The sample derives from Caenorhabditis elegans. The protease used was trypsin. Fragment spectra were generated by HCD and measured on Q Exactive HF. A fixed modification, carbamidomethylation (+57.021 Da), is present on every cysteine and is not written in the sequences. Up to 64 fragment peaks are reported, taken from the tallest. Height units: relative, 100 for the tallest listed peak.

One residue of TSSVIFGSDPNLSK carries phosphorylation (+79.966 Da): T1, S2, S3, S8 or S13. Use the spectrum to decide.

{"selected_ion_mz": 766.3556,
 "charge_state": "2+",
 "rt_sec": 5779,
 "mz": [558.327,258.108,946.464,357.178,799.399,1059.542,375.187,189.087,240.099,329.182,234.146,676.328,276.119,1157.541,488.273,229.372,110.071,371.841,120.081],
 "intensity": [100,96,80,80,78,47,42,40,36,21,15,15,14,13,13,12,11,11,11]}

The modification is located at S8, i.e. TSSVIFGS[Phospho]DPNLSK. Compatible with b3 at 276.119, b4 at 375.187 and b5 at 488.273: S8. Not compatible: S3. There is a fit between y2 at 234.146 and y5 at 558.327 and S8, and none between y2 at 234.146 and y5 at 558.327 and S13. The observation of b2 at 189.087, b3 at 276.119 and b4 at 375.187 is consistent with S8 and inconsistent with S2.

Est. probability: 99%
Ion assignments:
558.327 → y5
258.108 → b3-H2O
946.464 → y9-H3PO4
357.178 → b4-H2O
799.399 → y8-H3PO4
1059.542 → y10-H3PO4
375.187 → b4
189.087 → b2
234.146 → y2
276.119 → b3
488.273 → b5
120.081 → Imm-F